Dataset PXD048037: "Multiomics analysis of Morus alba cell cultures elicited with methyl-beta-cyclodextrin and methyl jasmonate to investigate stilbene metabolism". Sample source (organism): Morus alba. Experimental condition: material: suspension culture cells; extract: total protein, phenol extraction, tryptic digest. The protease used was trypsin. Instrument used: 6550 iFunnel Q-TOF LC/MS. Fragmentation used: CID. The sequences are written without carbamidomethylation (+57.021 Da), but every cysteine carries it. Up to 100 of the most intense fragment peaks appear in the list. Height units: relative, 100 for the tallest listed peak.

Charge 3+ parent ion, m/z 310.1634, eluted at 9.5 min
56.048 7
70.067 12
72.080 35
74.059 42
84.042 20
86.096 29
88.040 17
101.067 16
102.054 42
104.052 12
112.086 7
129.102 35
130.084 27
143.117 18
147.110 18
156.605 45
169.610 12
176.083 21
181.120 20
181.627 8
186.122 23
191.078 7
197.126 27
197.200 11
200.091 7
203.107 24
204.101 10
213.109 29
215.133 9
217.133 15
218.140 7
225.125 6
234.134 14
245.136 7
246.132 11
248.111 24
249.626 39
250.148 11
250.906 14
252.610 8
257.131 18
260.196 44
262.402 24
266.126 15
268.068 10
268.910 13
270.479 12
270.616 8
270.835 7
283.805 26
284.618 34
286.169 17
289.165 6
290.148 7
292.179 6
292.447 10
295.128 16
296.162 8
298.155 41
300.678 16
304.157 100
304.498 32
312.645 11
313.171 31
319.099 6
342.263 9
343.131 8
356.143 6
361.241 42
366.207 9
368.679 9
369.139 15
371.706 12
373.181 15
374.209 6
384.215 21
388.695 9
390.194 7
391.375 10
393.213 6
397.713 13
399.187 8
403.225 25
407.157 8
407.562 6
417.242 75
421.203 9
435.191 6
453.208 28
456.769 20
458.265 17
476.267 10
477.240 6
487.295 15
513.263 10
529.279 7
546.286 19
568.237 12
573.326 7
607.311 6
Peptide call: THDVDTIK
Posterior probability: 90%
Chemical formula: C39H65N11O15
Precursor error: +2.4 ppm
Bond coverage: 4 of 7
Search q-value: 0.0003
From protein: Uncharacterized protein (L484_012802, W9SB48)
Location: 33-40
Measured neutral mass: 927.468 Da
Stretches of unproven order: T1-V4
Ion assignments: 304.16 [precursor-H2O+++], 260.20 [y2], 361.24 [y3], 74.06 [y1++], 129.10 [y1-H2O], 72.08 [immonium V], 284.62 [b5++], 86.10 [immonium L/I], 453.21 [b4], 130.08 [y1-NH3], 147.11 [y1], 458.27 [y4-H2O], 568.24 [b5], 476.27 [y4], 435.19 [b4-H2O]